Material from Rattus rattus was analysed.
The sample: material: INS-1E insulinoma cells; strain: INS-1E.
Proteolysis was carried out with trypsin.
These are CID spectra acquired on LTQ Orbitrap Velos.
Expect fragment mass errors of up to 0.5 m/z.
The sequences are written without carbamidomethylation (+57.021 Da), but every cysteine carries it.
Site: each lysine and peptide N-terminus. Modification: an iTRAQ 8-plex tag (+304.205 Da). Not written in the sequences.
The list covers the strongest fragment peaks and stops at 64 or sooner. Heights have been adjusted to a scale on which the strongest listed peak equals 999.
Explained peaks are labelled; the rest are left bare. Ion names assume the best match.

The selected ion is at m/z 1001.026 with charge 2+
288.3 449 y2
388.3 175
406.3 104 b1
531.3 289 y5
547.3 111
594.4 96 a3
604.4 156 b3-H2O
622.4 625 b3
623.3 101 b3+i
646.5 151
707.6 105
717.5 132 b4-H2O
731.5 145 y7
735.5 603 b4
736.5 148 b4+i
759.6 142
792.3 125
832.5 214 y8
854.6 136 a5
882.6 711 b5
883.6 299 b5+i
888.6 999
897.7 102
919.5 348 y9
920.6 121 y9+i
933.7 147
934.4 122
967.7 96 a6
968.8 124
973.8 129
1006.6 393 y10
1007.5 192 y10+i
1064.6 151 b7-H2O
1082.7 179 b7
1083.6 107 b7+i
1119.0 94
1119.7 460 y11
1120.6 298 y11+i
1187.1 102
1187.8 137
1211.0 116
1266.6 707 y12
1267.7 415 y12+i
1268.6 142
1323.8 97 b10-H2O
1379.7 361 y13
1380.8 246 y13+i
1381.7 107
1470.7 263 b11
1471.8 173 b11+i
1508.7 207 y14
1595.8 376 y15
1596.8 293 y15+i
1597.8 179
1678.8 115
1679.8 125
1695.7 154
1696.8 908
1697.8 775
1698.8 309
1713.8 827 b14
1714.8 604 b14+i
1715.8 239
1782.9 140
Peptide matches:
- TSEIFLSSTAEGADLR [99%]
Modified residues: only the fixed ones
Explained intensity: 65%
Bond coverage: 11 of 15